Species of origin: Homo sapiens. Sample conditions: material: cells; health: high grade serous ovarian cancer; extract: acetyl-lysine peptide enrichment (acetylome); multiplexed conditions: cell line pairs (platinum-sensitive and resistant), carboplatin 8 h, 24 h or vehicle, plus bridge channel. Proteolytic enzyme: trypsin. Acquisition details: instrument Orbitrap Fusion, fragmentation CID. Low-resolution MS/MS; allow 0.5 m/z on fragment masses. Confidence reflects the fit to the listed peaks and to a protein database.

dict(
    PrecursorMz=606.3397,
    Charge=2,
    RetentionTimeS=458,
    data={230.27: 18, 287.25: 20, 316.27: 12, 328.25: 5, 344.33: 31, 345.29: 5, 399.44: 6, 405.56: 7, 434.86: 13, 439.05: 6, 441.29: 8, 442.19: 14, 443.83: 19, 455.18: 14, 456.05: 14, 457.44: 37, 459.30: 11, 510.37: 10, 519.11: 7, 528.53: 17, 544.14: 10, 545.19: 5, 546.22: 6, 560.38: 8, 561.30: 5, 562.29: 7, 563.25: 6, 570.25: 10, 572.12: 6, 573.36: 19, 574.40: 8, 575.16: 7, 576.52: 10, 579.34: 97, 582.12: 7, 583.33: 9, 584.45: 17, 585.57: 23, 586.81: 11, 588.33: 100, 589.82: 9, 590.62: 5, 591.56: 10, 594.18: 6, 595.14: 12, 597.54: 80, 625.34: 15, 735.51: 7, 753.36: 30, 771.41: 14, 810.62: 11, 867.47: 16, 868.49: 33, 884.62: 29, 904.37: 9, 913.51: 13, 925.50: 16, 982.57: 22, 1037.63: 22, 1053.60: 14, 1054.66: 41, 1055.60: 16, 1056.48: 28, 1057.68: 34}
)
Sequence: [TMT6plex]-GGPPSQGGK[Acetyl]R
Confidence in the match: 0.99
Competing matches: none close
Modified residues: a TMT 6/10/11-plex tag on the N-terminus and acetylation on K9 | Formula: C48[13C]4H87N16[15N]O16 | Precursor error: +2.2 ppm | Intensity explained: 30% | Bond coverage: 7 of 9 | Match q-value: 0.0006 | From protein: Ribosome biogenesis regulatory protein homolog (RRS1, Q15050) | Residues: 325-334 | Organism: Homo sapiens | Measured neutral mass: 1210.665 Da | Stretches of unproven order: P4-S5
Labelled peaks: 345.29 y2 +K[Acetyl]R, 459.30 y4 +GG, 771.41 y7 +PSQ, 868.49 y8 +P, 434.86 y8++, 925.50 y9 +G, 287.25 b1 +[TMT6plex]-G, 344.33 b2 +G, 625.34 b5 +PPS, 753.36 b6 +Q, 867.47 b8 +GG, 1037.63 b9 +K[Acetyl], 328.25 y2-NH3, 735.51 b6-H2O, 316.27 a2, 510.37 a4, 597.54 p-H2O++